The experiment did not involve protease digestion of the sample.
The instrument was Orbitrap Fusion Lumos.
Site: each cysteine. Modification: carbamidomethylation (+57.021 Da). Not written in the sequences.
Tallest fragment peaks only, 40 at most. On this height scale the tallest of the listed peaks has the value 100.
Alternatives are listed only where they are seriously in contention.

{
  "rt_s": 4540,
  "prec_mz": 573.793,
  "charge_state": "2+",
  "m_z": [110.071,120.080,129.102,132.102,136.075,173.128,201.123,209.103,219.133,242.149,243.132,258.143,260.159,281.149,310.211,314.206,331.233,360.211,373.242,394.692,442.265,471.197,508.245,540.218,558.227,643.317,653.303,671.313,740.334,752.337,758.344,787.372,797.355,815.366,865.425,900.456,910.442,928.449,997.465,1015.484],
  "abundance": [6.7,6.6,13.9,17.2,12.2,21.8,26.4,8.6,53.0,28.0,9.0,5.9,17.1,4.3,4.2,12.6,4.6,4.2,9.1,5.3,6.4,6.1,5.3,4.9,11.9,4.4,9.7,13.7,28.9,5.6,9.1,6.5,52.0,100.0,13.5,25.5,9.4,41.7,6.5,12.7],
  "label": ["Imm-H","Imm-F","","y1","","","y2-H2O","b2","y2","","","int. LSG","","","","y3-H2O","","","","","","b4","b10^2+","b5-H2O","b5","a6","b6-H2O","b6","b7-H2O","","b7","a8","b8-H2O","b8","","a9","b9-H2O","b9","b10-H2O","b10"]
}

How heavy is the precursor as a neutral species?
Computed: 1145.571 Da. Method: (m/z − 1.00728) × 2.

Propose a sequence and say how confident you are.
HAFDSLSGISL (prob. 99%)

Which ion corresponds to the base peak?
m/z 815.366 is due to b8, that is, the first 8 residues (HAFDSLSG), charge 1+.

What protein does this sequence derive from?
Zinc-regulated GTPase metalloprotein activator 1E (ZNG1E, Q5RIA9, Homo sapiens), residues 246 to 256; number of other genes with the same peptide: 4.

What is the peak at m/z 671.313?
The identity of the m/z 671.313 peak is b6: the first 6 residues (HAFDSL), charge 1+.

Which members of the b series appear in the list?
b2, b4, b5, b6, b7, b8, b9 and b10.